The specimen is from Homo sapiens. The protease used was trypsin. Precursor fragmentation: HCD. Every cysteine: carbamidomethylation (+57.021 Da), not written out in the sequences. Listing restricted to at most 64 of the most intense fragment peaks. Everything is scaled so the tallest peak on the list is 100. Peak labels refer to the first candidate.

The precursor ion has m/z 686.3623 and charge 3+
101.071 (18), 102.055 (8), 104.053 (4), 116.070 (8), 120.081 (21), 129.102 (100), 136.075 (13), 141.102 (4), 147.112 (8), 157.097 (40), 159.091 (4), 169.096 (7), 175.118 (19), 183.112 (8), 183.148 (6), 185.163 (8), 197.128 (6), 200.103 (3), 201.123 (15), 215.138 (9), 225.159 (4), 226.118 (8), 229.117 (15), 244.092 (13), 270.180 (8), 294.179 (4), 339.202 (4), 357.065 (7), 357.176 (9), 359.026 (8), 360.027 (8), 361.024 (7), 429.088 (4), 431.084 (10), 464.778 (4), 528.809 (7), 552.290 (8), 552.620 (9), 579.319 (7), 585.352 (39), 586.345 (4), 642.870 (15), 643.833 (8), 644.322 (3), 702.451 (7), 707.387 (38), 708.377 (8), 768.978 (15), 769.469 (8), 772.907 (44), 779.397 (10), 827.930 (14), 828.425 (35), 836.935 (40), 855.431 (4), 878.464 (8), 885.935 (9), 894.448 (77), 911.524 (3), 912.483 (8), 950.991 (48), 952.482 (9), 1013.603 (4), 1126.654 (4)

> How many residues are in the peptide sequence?
17 amino acid residues.

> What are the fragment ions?
175.118 = y1; 464.778 = y7++; 528.809 = y8++; 585.352 = y9++; 642.870 = y10++; 707.387 = y11++; 772.907 = y12++; 836.935 = y13++; 894.448 = y14++; 950.991 = y15++; 157.097 = b2; 270.180 = b3; 911.524 = y7-NH3; 827.930 = y13-H2O++; 828.425 = y13-NH3++; 885.935 = y14-NH3++; 129.102 = a2; 201.123 = int. LD-CO; 229.117 = int. LD; 244.092 = int. DQ; 357.176 = int. LDQ; 101.071 = imm. Q; 102.055 = imm. E; 104.053 = imm. M

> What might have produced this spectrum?
* GVLDQMEDIQLEILRER (high)

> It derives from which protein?
Coiled-coil domain-containing protein 188 (CCDC188, H7C350), residues 291 to 307.

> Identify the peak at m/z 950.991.
The ion y15++ gives the peak at m/z 950.991; it corresponds to the last 15 residues (LDQMEDIQLEILRER), charge 2+.